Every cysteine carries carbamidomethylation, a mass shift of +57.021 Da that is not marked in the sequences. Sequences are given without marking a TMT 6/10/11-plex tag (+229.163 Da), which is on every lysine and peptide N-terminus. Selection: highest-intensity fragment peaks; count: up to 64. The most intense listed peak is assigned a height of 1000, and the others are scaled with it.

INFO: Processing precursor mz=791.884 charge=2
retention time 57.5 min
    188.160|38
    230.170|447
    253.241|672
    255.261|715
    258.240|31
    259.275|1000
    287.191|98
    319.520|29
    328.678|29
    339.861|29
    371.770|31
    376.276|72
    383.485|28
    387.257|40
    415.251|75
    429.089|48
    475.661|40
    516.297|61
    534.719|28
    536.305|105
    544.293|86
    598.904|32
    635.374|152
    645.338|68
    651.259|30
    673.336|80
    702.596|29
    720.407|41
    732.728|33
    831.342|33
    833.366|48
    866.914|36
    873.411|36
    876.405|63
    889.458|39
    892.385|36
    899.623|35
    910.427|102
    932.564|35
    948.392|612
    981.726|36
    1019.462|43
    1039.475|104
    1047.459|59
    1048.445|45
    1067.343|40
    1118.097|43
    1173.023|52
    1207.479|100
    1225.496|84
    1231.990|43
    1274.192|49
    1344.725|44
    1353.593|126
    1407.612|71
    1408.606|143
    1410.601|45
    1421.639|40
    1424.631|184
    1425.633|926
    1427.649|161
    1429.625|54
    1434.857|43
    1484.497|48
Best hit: GQEECDVCK, confident
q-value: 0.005
Protein: Saposin (MGAL_10B011361, A0A8B6D0W8)
Protein positions: 268-276
Organism: Mytilus galloprovincialis
Specificity: one end was not made by the enzyme
Fragment assignments:
    188.160|38 [?]
    230.170|447 [intact tag]
    253.241|672 [?]
    255.261|715 [?]
    258.240|31 [?]
    259.275|1000 [?]
    287.191|98 [b1]
    319.520|29 [?]
    328.678|29 [?]
    339.861|29 [?]
    371.770|31 [?]
    376.276|72 [y1]
    383.485|28 [?]
    387.257|40 [a2]
    415.251|75 [b2]
    429.089|48 [?]
    475.661|40 [?]
    516.297|61 [a3]
    534.719|28 [?]
    536.305|105 [y2]
    544.293|86 [b3]
    598.904|32 [?]
    635.374|152 [y3]
    645.338|68 [a4]
    651.259|30 [?]
    673.336|80 [b4]
    702.596|29 [?]
    720.407|41 [?]
    732.728|33 [?]
    831.342|33 [?]
    833.366|48 [b5]
    866.914|36 [?]
    873.411|36 [?]
    876.405|63 [?]
    889.458|39 [?]
    892.385|36 [?]
    899.623|35 [?]
    910.427|102 [y5]
    932.564|35 [?]
    948.392|612 [b6]
    981.726|36 [?]
    1019.462|43 [a7]
    1039.475|104 [y6]
    1047.459|59 [b7]
    1048.445|45 [?]
    1067.343|40 [?]
    1118.097|43 [?]
    1173.023|52 [?]
    1207.479|100 [?]
    1225.496|84 [?]
    1231.990|43 [?]
    1274.192|49 [?]
    1344.725|44 [?]
    1353.593|126 [?]
    1407.612|71 [?]
    1408.606|143 [?]
    1410.601|45 [?]
    1421.639|40 [?]
    1424.631|184 [?]
    1425.633|926 [?]
    1427.649|161 [?]
    1429.625|54 [?]
    1434.857|43 [?]
    1484.497|48 [?]

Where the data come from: Sample source (organism): Mytilus galloprovincialis. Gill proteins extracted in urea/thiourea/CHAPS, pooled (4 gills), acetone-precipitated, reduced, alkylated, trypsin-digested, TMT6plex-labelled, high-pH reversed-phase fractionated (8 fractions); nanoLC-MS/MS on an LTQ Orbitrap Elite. The sample: run type: fraction series; material: gills; mixed conditions: control, solvent control (acetone) and TDCPP 10 µg/L at 7 and 28 days; extract: high pH reversed-phase peptide fraction; fraction: fraction 1. Protein digestion was performed with trypsin. Mass spectrometer: LTQ Orbitrap Elite.